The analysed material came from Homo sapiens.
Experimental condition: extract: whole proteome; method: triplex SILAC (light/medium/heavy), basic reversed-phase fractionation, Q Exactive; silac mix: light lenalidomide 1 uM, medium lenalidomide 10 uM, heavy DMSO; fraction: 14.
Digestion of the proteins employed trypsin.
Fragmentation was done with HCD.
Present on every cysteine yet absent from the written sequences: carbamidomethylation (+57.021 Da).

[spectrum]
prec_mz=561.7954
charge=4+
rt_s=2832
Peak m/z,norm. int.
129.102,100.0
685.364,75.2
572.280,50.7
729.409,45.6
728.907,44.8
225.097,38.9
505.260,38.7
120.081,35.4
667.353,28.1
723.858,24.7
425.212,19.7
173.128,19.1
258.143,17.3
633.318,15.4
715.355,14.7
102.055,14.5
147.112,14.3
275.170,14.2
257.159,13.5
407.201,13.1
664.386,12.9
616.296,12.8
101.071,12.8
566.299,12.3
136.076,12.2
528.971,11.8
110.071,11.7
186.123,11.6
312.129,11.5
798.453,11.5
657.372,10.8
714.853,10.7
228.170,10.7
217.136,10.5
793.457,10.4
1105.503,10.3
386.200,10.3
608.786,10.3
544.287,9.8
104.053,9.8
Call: SHSIFLINVKQENTQTEQK
Confidence in the match: confident
Modified residues: none; Theoretical neutral mass: 2243.1546 Da; Precursor mass error: -0.9 ppm; Intensity explained: 77%; Backbone bonds with an ion: 11 of 18; Protein match: Kinesin-1 heavy chain (KIF5B, P33176); Location: 204-222; Protein's organism: Homo sapiens; Stretches of unproven order: S1-H2, N8-K10, Q11-T14, T16-E17
What each peak is: 101.071: immonium Q, 102.055: immonium E, 110.071: immonium H, 120.081: immonium F, 129.102: y1-H2O+, 147.112: y1+, 225.097: b2+, 228.170: internal-VK, 257.159: y2-H2O+, 258.143: y2-NH3+, 275.170: y2+, 312.129: b3+, 386.200: y3-H2O+, 407.201: b4-H2O+, 425.212: b4+, 505.260: y4+, 544.287: a5+, 572.280: b5+, 608.786: y10-NH3++, 616.296: y5-NH3+, 633.318: y5+, 657.372: a6+, 667.353: b6-H2O+, 685.364: b6+, 714.853: y12-H2O++, 715.355: y12-H2O++ 13C, 723.858: y12++, 798.453: b7+, 1105.503: y9+